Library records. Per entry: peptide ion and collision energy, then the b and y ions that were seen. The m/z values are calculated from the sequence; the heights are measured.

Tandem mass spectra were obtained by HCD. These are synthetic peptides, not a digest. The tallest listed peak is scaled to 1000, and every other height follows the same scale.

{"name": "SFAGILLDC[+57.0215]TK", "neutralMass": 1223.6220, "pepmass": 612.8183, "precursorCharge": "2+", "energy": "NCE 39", "mzs": [147.113,235.108,248.160,306.145,363.166,408.191,476.250,523.218,636.302,749.386,862.470,919.492,990.529], "intensities": [130,1000,260,200,240,720,40,720,620,680,90,260,260], "label": ["y1","b2","y2","b3","b4","y3","b5","y4","y5","y6","y7","y8","y9"]}

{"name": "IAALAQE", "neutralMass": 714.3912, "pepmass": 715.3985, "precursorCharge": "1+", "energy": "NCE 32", "mzs": [185.128,256.166,276.119,347.156,369.250,440.287,460.240,531.277,568.345], "intensities": [370,1000,180,100,190,70,30,20,30], "label": ["b2","b3","y2","y3","b4","b5","y4","y5","b6"]}

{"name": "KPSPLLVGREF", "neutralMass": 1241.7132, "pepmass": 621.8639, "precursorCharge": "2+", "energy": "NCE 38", "mzs": [166.086,226.155,295.129,313.187,451.230,465.774,474.803,508.251,523.324,539.324,557.816,607.320,636.408,720.404,735.476,833.488,930.541,1017.573,1114.625], "intensities": [40,870,20,170,40,350,20,340,20,40,50,490,70,640,20,260,1000,720,960], "label": ["y1","b2","y2","b3","y3","y8++","b9++","y4","b5","b10++","y10++","y5","b6","y6","b7","y7","y8","y9","y10"]}

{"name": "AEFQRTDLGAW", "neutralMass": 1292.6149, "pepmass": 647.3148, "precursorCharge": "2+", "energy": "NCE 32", "mzs": [201.087,205.097,276.134,333.156,348.155,424.698,446.240,509.751,632.315,733.363,818.416,848.390,946.474,961.474,1018.495,1089.532,1093.542], "intensities": [190,1000,280,30,20,20,10,40,80,30,200,500,130,230,590,990,290], "label": ["b2","y1","y2","y3","b3","b7++","y4","b9++","b5","b6","y7","b7","y8","b8","b9","b10","y9"]}

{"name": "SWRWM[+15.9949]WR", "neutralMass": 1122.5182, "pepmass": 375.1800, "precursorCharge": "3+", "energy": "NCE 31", "mzs": [175.119,274.119,308.653,361.198,425.711,430.220,508.234,518.750,694.313], "intensities": [791,116,23,442,1000,93,93,674,116], "label": ["y1","b2","b4++","y2","y5++","b3","y3","y6++","y4"]}